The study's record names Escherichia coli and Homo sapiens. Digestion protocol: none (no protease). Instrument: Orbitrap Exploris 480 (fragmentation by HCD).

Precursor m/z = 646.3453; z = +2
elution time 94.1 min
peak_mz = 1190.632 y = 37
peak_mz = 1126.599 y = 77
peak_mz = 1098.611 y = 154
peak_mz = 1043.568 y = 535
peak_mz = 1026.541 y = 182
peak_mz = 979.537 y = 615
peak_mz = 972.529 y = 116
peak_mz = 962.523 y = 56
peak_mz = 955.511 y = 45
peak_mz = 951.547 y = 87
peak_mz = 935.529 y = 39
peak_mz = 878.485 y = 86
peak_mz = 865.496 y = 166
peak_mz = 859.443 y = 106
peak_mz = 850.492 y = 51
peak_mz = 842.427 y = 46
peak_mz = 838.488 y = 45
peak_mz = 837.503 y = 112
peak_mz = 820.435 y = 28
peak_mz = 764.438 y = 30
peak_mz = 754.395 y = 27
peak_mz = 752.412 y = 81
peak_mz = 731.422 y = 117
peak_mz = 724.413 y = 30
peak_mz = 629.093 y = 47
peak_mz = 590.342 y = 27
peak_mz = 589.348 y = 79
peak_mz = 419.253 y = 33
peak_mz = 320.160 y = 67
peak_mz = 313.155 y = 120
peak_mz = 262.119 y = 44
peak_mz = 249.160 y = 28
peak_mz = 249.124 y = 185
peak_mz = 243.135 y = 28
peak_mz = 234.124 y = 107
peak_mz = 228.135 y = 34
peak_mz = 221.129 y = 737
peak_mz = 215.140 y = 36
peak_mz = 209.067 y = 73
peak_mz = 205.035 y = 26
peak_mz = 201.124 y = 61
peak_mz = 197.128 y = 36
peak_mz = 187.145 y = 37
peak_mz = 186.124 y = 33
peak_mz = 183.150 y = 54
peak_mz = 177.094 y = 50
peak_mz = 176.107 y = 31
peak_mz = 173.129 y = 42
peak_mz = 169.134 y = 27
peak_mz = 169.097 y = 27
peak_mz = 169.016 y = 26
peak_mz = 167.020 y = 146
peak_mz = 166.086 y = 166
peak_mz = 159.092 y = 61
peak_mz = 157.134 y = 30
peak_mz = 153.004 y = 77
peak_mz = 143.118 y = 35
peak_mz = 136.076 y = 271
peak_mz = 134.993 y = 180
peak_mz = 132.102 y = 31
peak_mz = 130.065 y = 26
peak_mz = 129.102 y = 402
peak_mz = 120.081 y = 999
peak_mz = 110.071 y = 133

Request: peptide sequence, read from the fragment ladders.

Precursor m/z = 646.3453, charge = 2+, neutral mass = 1290.676 Da.

y series | from C-terminus | start H2O + H+ (19.018):
y1 166.086: +147.068 = F
y2 313.155: +147.069 = F
y(n) 859.443: +546.288 = a gap (residues unknown)
y(n) 972.529: +113.086 = L/I
y(n) 1043.568: +71.039 = A
y(n) 1190.632: +147.064 = F
MH+ - last y ion: 101.05 = T

b series | from N-terminus | start H+ (1.007):
b2 249.124: +248.117 = maybe F + T; order not shown
b3 320.160: +71.036 = A
b5 589.348: +269.188 = maybe L/I + R; order not shown
b6 752.412: +163.064 = Y
b7 865.496: +113.084 = L/I
b8 979.537: +114.041 = N
b9 1126.599: +147.062 = F
Beyond the last b ion, up to the whole peptide (MH+, less water): 147.07 = F

Between the cleavages of b 589.348 and y 859.443, by the precursor mass: 156.10 = R

We match the spectrum to TFALRYLNFF, calculated mass 1290.676 Da. Note that the steps do not separate L from I.

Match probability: 99%
Assigned peaks: 120.081 immonium F | 136.076 immonium Y | 166.086 y1 | 221.129 a2 | 228.135 int(LN) | 234.124 int(NF-CO) | 249.124 b2 | 262.119 int(NF) | 313.155 y2 | 320.160 b3 | 589.348 b5 | 724.413 a6 | 752.412 b6 | 837.503 a7 | 842.427 y6-NH3 | 859.443 y6 | 865.496 b7 | 951.547 a8 | 955.511 y7-NH3 | 972.529 y7 | 979.537 b8 | 1026.541 y8-NH3 | 1043.568 y8 | 1098.611 a9 | 1126.599 b9 | 1190.632 y9